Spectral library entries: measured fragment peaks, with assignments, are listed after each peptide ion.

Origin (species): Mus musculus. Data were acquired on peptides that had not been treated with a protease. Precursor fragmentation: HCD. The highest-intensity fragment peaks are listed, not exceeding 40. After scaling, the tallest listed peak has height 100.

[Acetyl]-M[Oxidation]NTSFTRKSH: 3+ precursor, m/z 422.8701
110.0720 (43) = H immonium
120.0814 (7) = F immonium
129.1028 (15)
143.0820 (14)
148.0431 (7)
156.0773 (45) = y1
162.0588 (16) = a1
171.0769 (8)
188.1035 (14) = NT-CO internal
190.0538 (100) = b1
198.0879 (4) = NT-H2O internal
216.0985 (16) = NT internal
225.0987 (4) = y2-H2O
243.1095 (8) = y2
281.1390 (4)
363.2008 (4)
381.8575 (7)
387.5327 (4)
388.2151 (6) = y6++
389.8569 (6)
395.5329 (13)
395.8601 (32)
401.5365 (37) = precursor-CH4SO+++
431.7313 (24) = y7++
470.7471 (7)
473.2499 (9) = y8-H2O++
482.2553 (22) = y8++
487.2472 (6)
521.2659 (4)
521.7577 (6)
530.2716 (19) = y9-H2O++
530.7618 (26) = y9-NH3++
533.2715 (5)
539.2770 (70) = y9++
628.3544 (9) = y5
725.3959 (5)
775.4227 (10) = y6
862.4547 (20) = y7
922.4761 (7)
940.4866 (5)
Certainty: almost certain

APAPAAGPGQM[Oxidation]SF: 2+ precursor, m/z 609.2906
101.0605 (11)
109.0655 (15)
110.0720 (18)
115.0760 (22)
120.0814 (31) = F immonium
123.0810 (13)
129.1028 (37)
132.1024 (12)
136.0762 (17)
141.1027 (13) = a2
156.0773 (25)
166.0868 (26) = y1
168.0661 (11)
169.0864 (100)
169.0976 (28) = b2
170.0818 (11)
173.0927 (11)
183.1021 (12)
184.0739 (29)
186.0767 (13)
187.0971 (14)
201.1239 (65)
215.1397 (17)
229.1190 (53)
233.1501 (11)
239.0958 (16)
239.1285 (12)
240.1350 (24) = b3
253.1189 (22) = y2
263.0704 (14)
313.1653 (26)
331.1761 (40)
355.0709 (61)
377.1356 (14)
408.2255 (15) = b5
479.2627 (11) = b6
599.3532 (18)
634.8353 (26)
742.7664 (11)
818.4178 (14) = b10
Certainty: almost certain